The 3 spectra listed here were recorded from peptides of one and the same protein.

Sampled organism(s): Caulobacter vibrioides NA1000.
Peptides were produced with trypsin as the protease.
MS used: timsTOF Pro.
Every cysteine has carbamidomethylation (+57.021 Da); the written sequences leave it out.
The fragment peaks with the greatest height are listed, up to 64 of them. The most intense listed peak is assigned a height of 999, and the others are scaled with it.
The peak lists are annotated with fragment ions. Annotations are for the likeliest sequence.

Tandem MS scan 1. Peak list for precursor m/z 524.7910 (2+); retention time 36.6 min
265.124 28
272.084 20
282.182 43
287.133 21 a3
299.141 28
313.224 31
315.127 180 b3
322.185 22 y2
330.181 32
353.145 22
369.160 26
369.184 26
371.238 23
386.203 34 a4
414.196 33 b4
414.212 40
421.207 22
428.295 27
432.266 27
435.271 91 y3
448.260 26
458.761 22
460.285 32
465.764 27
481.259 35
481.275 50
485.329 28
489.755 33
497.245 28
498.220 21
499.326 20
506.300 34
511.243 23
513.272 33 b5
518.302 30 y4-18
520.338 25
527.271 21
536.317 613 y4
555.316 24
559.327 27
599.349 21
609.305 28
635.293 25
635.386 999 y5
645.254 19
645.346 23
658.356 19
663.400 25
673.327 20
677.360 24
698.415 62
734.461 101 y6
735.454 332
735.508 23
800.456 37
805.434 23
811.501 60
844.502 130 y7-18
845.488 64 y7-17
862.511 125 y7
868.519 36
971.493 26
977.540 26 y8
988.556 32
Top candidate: ADQVVTLFR, very strong, 99%

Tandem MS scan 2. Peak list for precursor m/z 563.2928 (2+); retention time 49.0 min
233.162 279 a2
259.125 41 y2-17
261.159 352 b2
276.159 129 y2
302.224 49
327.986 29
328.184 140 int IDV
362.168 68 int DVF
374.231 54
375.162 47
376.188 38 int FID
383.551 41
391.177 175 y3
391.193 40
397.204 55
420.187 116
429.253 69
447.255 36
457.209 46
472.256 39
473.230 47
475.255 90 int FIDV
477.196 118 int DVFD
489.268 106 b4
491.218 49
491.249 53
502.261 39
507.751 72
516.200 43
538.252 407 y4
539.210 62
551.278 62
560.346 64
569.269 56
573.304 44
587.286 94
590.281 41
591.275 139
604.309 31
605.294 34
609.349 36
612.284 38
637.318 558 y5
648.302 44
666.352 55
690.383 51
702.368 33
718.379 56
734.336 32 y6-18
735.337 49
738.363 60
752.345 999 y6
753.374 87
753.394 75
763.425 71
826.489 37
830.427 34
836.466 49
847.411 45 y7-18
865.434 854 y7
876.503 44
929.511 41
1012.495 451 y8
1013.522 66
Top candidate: LFIDVFDKE, very strong, 99%

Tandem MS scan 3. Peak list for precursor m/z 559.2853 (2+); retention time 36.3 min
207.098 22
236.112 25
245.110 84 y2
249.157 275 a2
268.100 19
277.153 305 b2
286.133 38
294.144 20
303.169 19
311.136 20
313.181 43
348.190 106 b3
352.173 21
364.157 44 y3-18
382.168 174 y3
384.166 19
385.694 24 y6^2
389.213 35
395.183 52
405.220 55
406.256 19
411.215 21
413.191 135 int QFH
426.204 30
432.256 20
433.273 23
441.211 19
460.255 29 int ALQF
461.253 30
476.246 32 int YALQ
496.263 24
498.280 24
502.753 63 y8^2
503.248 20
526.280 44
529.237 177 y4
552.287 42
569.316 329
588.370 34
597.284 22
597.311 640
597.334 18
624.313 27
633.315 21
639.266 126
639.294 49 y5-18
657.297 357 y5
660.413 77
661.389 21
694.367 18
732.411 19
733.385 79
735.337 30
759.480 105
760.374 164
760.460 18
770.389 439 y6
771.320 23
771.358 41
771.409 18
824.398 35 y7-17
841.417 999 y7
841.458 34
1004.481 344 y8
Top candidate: IYALQFHPE, very strong, 99%

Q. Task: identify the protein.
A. GMP synthase [glutamine-hydrolyzing] (guaA, B8GVI7).

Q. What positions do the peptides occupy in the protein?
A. IYALQFHPE (170-178), ADQVVTLFR (265-273), LFIDVFDKE (309-317).

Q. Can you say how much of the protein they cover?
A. 27 of its 520 residues (5%).